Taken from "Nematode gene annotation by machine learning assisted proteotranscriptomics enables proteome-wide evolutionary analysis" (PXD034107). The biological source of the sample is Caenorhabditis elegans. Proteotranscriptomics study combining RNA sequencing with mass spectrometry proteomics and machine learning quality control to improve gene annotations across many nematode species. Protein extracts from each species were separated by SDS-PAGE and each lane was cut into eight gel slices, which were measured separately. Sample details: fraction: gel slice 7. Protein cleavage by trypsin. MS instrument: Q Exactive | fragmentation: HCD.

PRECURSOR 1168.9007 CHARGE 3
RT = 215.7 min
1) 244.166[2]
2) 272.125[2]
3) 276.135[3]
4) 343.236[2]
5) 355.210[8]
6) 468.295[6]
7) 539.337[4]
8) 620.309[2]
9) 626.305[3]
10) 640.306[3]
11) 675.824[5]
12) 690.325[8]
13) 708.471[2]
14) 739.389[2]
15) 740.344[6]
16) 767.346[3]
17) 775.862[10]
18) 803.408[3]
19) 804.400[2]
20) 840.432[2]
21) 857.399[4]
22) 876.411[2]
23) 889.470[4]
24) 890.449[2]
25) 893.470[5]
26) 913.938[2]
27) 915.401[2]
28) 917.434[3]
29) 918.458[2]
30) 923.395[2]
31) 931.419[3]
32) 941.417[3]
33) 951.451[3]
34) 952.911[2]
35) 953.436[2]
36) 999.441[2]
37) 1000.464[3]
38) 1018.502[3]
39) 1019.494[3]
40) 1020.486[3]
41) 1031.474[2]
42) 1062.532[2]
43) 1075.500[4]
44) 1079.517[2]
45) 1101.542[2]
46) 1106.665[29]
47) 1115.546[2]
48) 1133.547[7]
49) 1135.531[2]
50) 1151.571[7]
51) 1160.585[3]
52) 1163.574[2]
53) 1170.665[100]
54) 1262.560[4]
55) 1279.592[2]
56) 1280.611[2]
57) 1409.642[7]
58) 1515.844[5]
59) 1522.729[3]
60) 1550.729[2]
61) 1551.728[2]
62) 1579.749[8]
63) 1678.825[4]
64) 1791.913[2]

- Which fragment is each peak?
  [(272.125, "EAA internal"), (276.135, "b2"), (355.210, "y3"), (468.295, "y4"), (539.337, "y5"), (620.309, "b6"), (690.325, "y6"), (767.346, "b7"), (803.408, "y7"), (917.434, "y8"), (951.451, "b9"), (1018.502, "y9"), (1079.517, "b10"), (1133.547, "y10"), (1262.560, "y11"), (1279.592, "b12"), (1409.642, "y12"), (1522.729, "y13"), (1550.729, "b15"), (1551.728, "b15 isotope"), (1579.749, "y14"), (1678.825, "y15"), (1791.913, "y16")]

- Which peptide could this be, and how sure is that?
  FQSSAVM(+15.99)ALQEAAEAYLVGLFEDTNLC(+47.98)AIHAK
Conf.: 0.90
Next best: none